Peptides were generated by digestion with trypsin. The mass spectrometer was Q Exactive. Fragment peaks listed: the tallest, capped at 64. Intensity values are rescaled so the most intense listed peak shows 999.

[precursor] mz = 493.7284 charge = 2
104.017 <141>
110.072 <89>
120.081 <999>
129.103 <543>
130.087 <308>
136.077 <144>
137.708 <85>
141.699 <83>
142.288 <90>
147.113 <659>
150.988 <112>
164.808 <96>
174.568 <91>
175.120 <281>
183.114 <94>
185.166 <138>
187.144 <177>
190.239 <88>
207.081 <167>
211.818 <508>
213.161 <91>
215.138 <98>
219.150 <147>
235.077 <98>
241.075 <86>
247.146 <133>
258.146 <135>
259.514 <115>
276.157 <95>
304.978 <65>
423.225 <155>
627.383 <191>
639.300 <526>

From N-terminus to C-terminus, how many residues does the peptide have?
It contains 8 residues.

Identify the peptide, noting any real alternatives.
M[Oxidation]SLSEFEK [very high, 99%]

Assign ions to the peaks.
y1 +K = 147.113, y2 +E = 276.157, y3 +F = 423.225, y5 +SE = 639.300, b2 +M[Oxidation]S = 235.077, y1-H2O = 129.103, y1-NH3 = 130.087, y2-H2O = 258.146, a2 = 207.081, imm F = 120.081

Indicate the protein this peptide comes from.
DNA topoisomerase 4 subunit A (parC, Q45066), residues 718 to 725.

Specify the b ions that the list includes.
b2.

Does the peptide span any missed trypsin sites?
The peptide contains none.